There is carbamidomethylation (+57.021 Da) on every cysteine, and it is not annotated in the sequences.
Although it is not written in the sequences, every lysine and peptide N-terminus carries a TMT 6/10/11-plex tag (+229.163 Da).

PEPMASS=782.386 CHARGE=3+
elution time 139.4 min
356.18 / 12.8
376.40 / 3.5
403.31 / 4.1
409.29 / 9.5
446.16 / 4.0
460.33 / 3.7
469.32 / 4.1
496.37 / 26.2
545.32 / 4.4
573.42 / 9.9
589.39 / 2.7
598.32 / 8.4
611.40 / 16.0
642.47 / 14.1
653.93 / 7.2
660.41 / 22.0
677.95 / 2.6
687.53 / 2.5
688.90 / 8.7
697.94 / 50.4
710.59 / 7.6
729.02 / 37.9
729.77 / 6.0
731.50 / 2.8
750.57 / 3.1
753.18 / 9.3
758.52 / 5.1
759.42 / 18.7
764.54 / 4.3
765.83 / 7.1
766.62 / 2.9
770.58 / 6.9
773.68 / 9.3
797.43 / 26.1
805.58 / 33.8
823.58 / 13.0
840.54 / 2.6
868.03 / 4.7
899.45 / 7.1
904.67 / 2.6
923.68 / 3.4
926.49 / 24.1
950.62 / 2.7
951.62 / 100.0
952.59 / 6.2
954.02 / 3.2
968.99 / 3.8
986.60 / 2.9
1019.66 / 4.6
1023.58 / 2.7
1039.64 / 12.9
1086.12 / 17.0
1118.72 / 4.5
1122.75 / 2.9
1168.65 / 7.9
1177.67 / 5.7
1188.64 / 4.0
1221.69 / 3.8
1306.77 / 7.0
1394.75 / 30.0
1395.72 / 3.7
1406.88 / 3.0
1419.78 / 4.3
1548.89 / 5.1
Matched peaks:
409.29 → y3
496.37 → y4
611.40 → y5
797.43 → y6
926.49 → y7
1039.64 → y8
1168.65 → y9
1394.75 → y11
697.94 → y11++
460.33 → b2
573.42 → b3
660.41 → b4
823.58 → b5
951.62 → b6
1177.67 → b8
589.39 → b8++
1306.77 → b9
653.93 → b9++
1419.78 → b10
710.59 → b10++
1548.89 → b11
868.03 → b12++
968.99 → b14++
1086.12 → b16++
688.90 → y11-H2O++
753.18 → y12-H2O++
642.47 → b4-H2O
805.58 → b5-H2O
952.59 → b6 13C
1395.72 → y11 13C
Candidate: MVLSYQPEELEWDSPHR
How sure: firm
Modified residues: only the fixed ones
Formula: C102[13C]4H158N25[15N]O32S
Theoretical neutral mass: 2344.1361 Da
Share of listed intensity explained: 71%
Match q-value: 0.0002
Source protein: PHD finger protein 19 (PHF19, Q5T6S3)
Location: 174-190
Protein's organism: Homo sapiens
Residues the ladder does not order: M1-V2, P7-E8, P15-H16

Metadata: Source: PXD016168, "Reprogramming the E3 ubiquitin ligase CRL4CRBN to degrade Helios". The sample material stems from Homo sapiens. The sample: run type: fraction series; strain: Jurkat; material: cells; health: T-cell acute lymphoblastic leukemia cell line; time: 4 hours; tmt channels: vehicle (DMSO) x3, ALV1 1 µM, ALV2 1 µM; fraction: 16. The peptides result from digestion with trypsin. For these measurements the instrument was Orbitrap Fusion Lumos and fragmentation was done by CID. MS2 resolution: low (0.5 m/z tolerance).